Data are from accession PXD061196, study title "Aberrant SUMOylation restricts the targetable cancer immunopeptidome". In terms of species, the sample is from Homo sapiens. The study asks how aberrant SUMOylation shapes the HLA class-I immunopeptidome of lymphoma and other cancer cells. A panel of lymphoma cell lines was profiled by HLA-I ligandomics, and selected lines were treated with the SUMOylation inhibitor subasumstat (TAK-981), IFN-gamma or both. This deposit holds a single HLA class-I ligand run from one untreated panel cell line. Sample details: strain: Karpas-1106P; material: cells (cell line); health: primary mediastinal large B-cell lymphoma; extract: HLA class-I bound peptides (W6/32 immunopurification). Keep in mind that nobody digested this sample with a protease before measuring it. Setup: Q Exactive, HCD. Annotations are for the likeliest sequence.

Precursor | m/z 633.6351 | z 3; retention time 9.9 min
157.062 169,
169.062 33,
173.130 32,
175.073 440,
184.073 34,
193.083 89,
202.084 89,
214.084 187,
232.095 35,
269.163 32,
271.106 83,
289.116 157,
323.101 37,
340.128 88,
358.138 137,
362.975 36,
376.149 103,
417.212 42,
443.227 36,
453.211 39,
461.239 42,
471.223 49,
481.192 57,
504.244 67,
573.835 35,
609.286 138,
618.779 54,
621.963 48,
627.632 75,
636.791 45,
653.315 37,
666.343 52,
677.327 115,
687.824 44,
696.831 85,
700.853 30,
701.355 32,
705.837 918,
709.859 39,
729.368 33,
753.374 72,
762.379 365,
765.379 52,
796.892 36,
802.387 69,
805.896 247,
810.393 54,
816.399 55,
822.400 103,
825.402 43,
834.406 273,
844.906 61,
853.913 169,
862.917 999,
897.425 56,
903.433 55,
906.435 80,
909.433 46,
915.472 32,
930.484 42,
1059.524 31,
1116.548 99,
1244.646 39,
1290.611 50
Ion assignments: 193.08 -> y_2 +SS, 481.19 -> y_6, 609.29 -> y_7 +K, 765.38 -> y_9 +GV, 822.40 -> y_10 +G, 909.43 -> y_11 +S, 677.33 -> y_16 2+, 705.84 -> y_17 2+ +G, 762.38 -> y_18 2+ +I, 805.90 -> y_19 2+ +S, 834.41 -> y_20 2+ +G, 862.92 -> y_21 2+ +G, 906.44 -> y_22 2+ +S, 175.07 -> b_2 +SS, 232.10 -> b_3 +G, 289.12 -> b_4 +G, 376.15 -> b_5 +S, 816.40 -> b_10, 903.43 -> b_11 +S, 1290.61 -> b_16, 709.86 -> b_17 2+ +K, 753.37 -> b_18 2+ +S, 796.89 -> b_19 2+ +S, 825.40 -> b_20 2+ +G, 853.91 -> b_21 2+ +G, 897.43 -> b_22 2+ +S, 696.83 -> y_17-H2O 2+, 157.06 -> b_2-H2O, 214.08 -> b_3-H2O, 271.11 -> b_4-H2O, 358.14 -> b_5-H2O, 471.22 -> b_6-H2O, 700.85 -> b_17-H2O 2+, 844.91 -> b_21-H2O 2+, 627.63 -> prec-H2O 3+, 184.07 -> int SGG-H2O, 202.08 -> int SGG, 701.36 -> b_17-H2O 2+ iso1
Top candidate: SSGGSIGGRGSSSGGVKSSGGSS [confident, 99%]
Mods: none
Formula: C71H123N27O34
Calculated monoisotopic mass: 1897.8726 Da
Backbone bonds with an ion: 19 of 22
Organism: Homo sapiens
Observed mass: 1897.883 Da